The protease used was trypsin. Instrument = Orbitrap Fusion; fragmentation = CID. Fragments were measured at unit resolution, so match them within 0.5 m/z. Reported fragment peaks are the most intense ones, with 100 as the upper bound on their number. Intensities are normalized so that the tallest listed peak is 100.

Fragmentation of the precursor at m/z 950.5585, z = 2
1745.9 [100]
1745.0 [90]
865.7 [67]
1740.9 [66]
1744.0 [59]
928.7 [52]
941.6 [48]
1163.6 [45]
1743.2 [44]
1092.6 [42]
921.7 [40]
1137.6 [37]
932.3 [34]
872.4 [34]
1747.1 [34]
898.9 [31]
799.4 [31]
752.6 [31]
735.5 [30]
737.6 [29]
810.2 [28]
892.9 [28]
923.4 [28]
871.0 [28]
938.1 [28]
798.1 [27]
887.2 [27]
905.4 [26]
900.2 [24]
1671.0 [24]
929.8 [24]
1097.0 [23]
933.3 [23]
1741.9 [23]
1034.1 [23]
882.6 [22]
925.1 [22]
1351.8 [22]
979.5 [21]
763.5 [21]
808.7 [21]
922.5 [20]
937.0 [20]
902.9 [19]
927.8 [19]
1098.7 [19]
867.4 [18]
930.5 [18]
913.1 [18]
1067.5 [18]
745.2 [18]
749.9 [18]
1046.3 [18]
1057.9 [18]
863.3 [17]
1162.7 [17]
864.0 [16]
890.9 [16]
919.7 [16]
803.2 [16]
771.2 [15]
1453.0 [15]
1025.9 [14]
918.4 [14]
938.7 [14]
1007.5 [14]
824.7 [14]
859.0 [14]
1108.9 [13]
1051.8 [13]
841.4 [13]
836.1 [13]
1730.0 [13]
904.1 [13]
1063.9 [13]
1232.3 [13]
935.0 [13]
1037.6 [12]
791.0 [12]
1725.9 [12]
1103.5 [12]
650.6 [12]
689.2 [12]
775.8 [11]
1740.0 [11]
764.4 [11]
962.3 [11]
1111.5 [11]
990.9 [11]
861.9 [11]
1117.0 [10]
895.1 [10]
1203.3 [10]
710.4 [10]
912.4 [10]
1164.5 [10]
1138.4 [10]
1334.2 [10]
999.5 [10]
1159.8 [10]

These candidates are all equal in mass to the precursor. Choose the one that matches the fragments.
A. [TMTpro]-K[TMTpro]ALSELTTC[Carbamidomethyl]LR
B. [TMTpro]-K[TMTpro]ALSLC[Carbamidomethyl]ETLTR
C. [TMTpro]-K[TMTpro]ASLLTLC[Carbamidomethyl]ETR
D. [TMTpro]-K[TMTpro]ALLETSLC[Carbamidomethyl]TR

Option A. b and y ions with a match: 14 for A, 9 for B, 7 for C and 9 for D.

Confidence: 99%
Ion assignments:
  763.5 y6
  979.5 y8
  1092.6 y9
  1163.6 y10
  737.6 b1
  808.7 b2
  921.7 b3
  1137.6 b5
  1453.0 b8
  941.6 prec-H2O(2+)
  764.4 y6 13C
  1164.5 y10 13C